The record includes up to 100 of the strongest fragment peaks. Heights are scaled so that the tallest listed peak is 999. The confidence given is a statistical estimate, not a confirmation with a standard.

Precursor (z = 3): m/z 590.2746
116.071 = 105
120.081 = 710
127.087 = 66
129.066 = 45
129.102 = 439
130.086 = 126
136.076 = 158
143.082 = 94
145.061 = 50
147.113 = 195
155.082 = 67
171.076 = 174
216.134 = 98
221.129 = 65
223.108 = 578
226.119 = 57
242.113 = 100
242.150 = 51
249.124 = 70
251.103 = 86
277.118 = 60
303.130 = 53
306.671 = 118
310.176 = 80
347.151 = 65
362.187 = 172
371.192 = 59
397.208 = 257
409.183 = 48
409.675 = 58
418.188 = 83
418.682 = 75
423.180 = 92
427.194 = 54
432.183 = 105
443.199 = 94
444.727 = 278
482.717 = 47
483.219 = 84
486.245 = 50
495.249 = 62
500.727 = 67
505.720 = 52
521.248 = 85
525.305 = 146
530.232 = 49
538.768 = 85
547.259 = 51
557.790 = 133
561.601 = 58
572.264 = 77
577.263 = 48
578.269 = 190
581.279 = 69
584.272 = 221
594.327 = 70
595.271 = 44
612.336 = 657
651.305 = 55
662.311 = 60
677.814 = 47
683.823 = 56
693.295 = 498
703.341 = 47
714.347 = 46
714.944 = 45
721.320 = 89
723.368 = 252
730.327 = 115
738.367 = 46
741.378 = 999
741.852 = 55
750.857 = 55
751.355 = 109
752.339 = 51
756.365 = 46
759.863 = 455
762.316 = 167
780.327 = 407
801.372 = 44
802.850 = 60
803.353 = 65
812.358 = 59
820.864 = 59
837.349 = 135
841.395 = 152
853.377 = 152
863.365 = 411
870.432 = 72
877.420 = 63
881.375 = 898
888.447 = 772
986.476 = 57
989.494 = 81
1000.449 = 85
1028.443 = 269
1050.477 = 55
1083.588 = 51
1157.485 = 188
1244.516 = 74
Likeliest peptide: SYNRGDSTFESKSYK - very strong
Calculated monoisotopic mass: 1767.8064 Da; Precursor mass error: -2.5 ppm; Intensity explained: 79%; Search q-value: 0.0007; From protein: Fibrinogen alpha chain (FGA, P02671); Position in protein: 588-602; Observed mass: 1767.802 Da; Stretches of unproven order: N3-R4
What each peak is:
mz,ion
120.081,F immonium
129.102,y(1)-H2O
130.086,y(1)-NH3
136.076,Y immonium
147.113,y(1)
216.134,internal-SK
221.129,internal-TF-CO
223.108,a(2)
249.124,internal-TF
251.103,b(2)
277.118,internal-FE
306.671,y(5)(2+)
310.176,y(2)
347.151,b(6)(2+)
362.187,y(6)-H2O(2+)
371.192,y(6)(2+)
397.208,y(3)
432.183,b(8)-H2O(2+)
443.199,internal-NRGD
444.727,y(7)(2+)
486.245,y(8)-H2O(2+)
495.249,y(8)(2+)
505.720,b(9)-H2O(2+)
521.248,b(4)
525.305,y(4)
538.768,y(9)(2+)
578.269,b(5)
584.272,precursor-H2O(3+)
594.327,y(5)-H2O
612.336,y(5)
693.295,b(6)
721.320,b(13)-H2O(2+)
723.368,y(6)-H2O
730.327,b(13)(2+)
741.378,y(6)
750.857,y(13)-H2O(2+)
751.355,y(13)-NH3(2+)
759.863,y(13)(2+)
762.316,b(7)-H2O
780.327,b(7)
802.850,b(14)-H2O(2+)
803.353,b(14)-H2O(2+) M+1
841.395,y(14)(2+)
853.377,a(8)
863.365,b(8)-H2O
870.432,y(7)-H2O
881.375,b(8)
888.447,y(7)
989.494,y(8)
1000.449,a(9)
1028.443,b(9)
1157.485,b(10)
1244.516,b(11)

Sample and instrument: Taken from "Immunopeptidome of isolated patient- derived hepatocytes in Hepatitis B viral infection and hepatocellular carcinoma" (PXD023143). Species sampled: Homo sapiens. HLA-I immunoprecipitation from isolated hepatocytes; peptides eluted with 0.15% TFA, 10 kDa filtered, C18/HLB desalted; nanoLC (50 cm C18, 2 h gradient) on Orbitrap Fusion Lumos, positive mode, DDA with HCD fragmentation. Experimental condition: extract: HLA-I bound peptides (immunoprecipitation). Keep in mind that nobody digested this sample with a protease before measuring it. Note that the data were acquired on Orbitrap Fusion Lumos with HCD fragmentation.